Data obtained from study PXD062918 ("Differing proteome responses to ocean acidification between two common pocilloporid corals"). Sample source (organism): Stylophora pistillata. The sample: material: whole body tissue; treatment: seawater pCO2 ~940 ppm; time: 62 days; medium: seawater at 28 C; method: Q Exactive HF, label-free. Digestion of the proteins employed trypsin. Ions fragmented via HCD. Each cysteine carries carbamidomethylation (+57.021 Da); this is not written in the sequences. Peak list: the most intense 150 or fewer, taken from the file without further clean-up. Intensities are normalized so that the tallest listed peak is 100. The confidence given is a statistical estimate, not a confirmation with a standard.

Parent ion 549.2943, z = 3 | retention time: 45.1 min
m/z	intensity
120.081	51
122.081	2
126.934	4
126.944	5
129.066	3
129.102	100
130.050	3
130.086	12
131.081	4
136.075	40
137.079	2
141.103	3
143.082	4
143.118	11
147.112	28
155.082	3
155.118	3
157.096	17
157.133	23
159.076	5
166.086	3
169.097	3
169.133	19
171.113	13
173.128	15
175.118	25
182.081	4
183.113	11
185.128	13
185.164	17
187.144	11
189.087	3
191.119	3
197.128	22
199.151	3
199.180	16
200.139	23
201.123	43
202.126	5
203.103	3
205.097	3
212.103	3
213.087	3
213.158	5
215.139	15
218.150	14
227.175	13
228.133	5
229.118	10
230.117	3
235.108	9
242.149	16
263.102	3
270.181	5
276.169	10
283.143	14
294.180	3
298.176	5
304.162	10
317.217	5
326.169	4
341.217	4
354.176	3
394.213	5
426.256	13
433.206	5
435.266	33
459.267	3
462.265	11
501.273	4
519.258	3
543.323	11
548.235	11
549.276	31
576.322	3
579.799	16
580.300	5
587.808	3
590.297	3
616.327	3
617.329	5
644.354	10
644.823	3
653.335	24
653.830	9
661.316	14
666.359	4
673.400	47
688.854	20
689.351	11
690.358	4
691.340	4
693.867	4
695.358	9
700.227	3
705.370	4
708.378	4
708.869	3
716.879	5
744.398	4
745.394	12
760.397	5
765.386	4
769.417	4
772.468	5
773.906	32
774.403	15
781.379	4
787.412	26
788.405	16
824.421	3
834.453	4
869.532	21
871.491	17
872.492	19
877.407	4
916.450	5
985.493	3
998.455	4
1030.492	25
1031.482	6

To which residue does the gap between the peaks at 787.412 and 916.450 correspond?
Here the gap is 129.038, a match for glutamate (E) with its residue mass of 129.043.

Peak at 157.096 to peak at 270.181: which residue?
Subtraction gives 113.085, which matches the residue mass of leucine or isoleucine (L/I) (113.084).

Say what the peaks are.
147.112: y1, 218.150: y2, 317.217: y3, 576.322: y5, 787.412: y7, 394.213: y7^2+, 916.450: y8, 1030.492: y9, 579.799: y10^2+, 653.335: y11^2+, 688.854: y12^2+, 745.394: y13^2+, 773.906: y14^2+, 157.096: b2, 270.181: b3, 341.217: b4, 130.086: y1-17, 200.139: y2-18, 201.123: y2-17, 644.823: y11-17^2+, 765.386: y14-17^2+, 129.102: a2, 242.149: internal-GLA, 519.258: internal-FKNE, 120.081: imm F, 202.126: y2-17 isotope, 580.300: y10^2+ isotope, 689.351: y12^2+ isotope, 774.403: y14^2+ isotope

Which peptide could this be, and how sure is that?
{"VGLAFKNEPNCVVAK": "99%"}